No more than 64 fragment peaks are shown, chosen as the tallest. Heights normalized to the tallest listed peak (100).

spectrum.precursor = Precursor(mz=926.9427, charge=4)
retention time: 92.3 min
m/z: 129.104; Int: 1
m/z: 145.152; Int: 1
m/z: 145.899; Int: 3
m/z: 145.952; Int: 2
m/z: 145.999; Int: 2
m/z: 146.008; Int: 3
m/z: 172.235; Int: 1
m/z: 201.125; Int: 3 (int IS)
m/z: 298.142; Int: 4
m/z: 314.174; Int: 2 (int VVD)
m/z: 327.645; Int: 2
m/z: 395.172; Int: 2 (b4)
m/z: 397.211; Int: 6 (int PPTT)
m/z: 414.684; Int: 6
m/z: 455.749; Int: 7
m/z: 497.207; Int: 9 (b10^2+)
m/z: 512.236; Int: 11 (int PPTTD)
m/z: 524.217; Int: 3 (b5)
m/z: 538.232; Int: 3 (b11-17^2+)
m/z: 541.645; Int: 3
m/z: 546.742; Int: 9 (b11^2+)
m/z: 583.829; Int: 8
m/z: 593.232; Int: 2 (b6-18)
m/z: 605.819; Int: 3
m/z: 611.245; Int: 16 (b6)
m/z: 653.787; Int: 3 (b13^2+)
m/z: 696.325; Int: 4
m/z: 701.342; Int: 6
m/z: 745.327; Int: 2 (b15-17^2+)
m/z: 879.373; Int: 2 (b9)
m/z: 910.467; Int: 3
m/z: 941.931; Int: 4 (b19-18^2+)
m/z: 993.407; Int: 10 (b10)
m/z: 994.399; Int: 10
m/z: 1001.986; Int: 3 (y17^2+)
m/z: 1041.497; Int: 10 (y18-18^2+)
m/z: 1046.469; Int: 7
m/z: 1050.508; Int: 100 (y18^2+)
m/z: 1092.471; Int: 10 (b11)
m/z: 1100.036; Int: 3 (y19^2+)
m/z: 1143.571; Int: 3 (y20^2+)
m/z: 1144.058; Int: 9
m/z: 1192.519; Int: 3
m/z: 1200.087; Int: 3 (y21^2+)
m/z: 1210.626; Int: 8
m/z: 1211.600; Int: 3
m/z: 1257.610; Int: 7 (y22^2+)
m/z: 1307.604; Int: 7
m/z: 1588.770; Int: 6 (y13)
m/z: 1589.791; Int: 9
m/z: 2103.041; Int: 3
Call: AAHDESPGNNVVDISVPPTTDGQKPNKLQC[+57.0215]C[+57.0215]QN[+0.9840]L 30%; else AAHDESPGNNVVDISVPPTTDGQKPN[+0.9840]KLQC[+57.0215]C[+57.0215]QNL 25%; else AAHDESPGNNVVDISVPPTTDGQ[+0.9840]KPNKLQC[+57.0215]C[+57.0215]QNL 10%; else AAHDESPGNNVVDISVPPTTDGQKPNKLQ[+0.9840]C[+57.0215]C[+57.0215]QNL 10%; else something unlisted 25%
Measured neutral mass: 3703.742 Da

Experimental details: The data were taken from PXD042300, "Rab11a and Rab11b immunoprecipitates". The sample derives from Homo sapiens. HEK293T cells transiently transfected with 3xFLAG-RAB11A or -RAB11B; lysates immunoprecipitated with anti-FLAG M2 agarose; SDS-PAGE, Sypro Ruby stain, gel cut into bands; in-gel trypsin digestion, C18 desalting; LC-MS/MS on Q Exactive HF. Sample details: strain: HEK293T; material: cell lysate immunoprecipitate; genotype: transient overexpression of 3xFLAG-RAB11B; treatment: pull-down bait: FLAG-RAB11B; extract: anti-FLAG M2 immunoprecipitate, SDS-PAGE in-gel trypsin digest. Protease used: trypsin. MS2 spectra: HCD, acquired on Q Exactive HF.